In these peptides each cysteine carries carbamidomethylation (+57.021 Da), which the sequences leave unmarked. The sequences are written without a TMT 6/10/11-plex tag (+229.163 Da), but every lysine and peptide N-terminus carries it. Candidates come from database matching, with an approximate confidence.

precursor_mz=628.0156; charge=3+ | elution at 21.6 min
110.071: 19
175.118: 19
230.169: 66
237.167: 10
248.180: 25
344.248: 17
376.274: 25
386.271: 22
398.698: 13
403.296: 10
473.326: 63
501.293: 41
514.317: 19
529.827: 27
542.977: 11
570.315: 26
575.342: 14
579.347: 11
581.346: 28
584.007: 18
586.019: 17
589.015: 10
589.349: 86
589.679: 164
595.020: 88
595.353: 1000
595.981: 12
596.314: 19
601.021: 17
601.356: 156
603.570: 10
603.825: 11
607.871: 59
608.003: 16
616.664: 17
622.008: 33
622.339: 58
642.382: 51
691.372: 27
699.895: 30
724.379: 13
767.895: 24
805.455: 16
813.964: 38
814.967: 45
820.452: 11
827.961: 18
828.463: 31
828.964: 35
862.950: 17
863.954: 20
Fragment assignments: 376.274: y1 | 473.326: y2 | 237.167: y2^2 | 529.827: y8^2 | 607.871: y10^2 | 691.372: y11^2 | 386.271: b1 | 501.293: b2 | 642.382: y11-H3PO4^2 | 699.895: y12-H3PO4^2 | 570.315: b3-H3PO4 | 595.353: prec-H3PO4^3 | 622.008: prec-H2O^3 | 622.339: prec-NH3^3 | 230.169: cleaved tag
Peptide matches:
  RDS[+79.9663]GVGASLTRPK (confidence 95%)
Chemical formula: C71[13C]8H139N22[15N]2O26P
Calculated mass: 1881.0239 Da
Error: +0.6 ppm
Intensity explained: 58%
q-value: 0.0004
Protein match: StAR-related lipid transfer protein 13 (stard13b, E7F8B8)
Residues: 937-949
Species: Danio rerio
Order not shown by the fragments: G4-V5, G6-R11

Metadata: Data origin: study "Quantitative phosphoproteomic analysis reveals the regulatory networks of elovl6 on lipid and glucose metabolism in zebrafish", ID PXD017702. The sample analysed here came from Danio rerio. The protease used was trypsin. These are HCD spectra acquired on Q Exactive Plus.